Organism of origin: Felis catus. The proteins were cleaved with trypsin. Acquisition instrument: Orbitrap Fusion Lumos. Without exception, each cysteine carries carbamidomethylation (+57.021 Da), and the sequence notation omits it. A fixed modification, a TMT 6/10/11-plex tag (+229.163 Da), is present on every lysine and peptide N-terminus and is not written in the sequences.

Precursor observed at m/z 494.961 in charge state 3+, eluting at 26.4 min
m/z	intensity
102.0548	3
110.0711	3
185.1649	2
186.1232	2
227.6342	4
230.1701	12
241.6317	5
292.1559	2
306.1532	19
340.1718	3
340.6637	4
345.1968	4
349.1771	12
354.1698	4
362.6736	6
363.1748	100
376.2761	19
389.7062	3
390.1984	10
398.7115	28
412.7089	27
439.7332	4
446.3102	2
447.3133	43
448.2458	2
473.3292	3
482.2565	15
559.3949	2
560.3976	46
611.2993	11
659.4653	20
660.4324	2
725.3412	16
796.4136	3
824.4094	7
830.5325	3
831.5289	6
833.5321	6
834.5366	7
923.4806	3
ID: DHENVVIAK, high
Formula: C60[13C]8H113N15[15N]2O19 | Matched intensity: 76% | Backbone bonds with an ion: 8 of 8 | Species: Felis catus | Measured neutral mass: 1481.861 Da | Order taken from the database: none
Ion assignments: 102.05 [imm(E)], 110.07 [imm(H)], 230.17 [cleaved tag], 241.63 [b2²⁺], 306.15 [b3²⁺], 345.20 [b1], 354.17 [b4-H2O²⁺], 363.17 [b4²⁺], 376.28 [y1], 412.71 [b5²⁺], 447.31 [y2], 482.26 [b2], 560.40 [y3], 611.30 [b3], 659.47 [y4], 725.34 [b4], 796.41 [a5], 824.41 [b5], 923.48 [b6]